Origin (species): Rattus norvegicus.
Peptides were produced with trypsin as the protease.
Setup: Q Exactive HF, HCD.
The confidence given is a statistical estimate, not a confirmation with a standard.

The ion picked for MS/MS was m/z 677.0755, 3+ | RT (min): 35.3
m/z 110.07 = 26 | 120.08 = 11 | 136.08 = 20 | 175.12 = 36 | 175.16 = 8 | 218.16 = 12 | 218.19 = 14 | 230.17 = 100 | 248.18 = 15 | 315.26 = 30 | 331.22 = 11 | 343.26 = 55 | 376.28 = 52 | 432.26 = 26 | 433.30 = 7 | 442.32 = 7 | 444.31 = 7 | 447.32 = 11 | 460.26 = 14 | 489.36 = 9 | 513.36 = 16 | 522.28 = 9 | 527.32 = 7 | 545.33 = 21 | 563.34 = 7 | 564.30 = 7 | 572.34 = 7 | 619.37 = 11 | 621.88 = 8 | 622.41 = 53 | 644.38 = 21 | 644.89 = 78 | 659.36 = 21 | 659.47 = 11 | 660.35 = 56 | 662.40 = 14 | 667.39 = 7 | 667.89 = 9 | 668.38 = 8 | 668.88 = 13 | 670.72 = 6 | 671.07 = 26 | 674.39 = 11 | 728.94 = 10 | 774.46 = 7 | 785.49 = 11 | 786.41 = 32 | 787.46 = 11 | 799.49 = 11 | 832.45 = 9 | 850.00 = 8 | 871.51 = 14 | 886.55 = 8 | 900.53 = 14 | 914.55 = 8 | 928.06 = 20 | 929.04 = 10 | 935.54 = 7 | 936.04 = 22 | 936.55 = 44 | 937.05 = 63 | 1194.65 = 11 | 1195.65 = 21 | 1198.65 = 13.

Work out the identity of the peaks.
175.12 (y1 +R), 432.26 (y4 +SGL), 786.41 (y7 +PQE), 572.34 (y8^2 +K[TMT6plex]), 728.94 (y11^2 +TIV), 785.49 (y12^2 +I), 850.00 (y13^2 +E), 331.22 (b1 +[TMT6plex]-T), 460.26 (b2 +E), 674.39 (b4 +IT), 886.55 (b6 +IV), 622.41 (b7^2 +K[TMT6plex]), 799.49 (b10^2 +PQE), 871.51 (b12^2 +SG), 928.06 (b13^2 +L), 563.34 (y8-H2O^2), 671.07 (precursor-H2O^3), 230.17 (cleaved tag)

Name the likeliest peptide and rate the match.
[TMT6plex]-TEITIVK[TMT6plex]PQESGLR (99%)

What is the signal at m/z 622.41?
That peak, m/z 622.41, is b7^2: the first 7 residues (TEITIVK), charge 2+.

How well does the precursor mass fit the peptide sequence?
The calculated value is m/z 677.0734, and the resulting error is +3.0 ppm.

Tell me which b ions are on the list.
b1, b2, b4, b6, b7, b10, b12 and b13.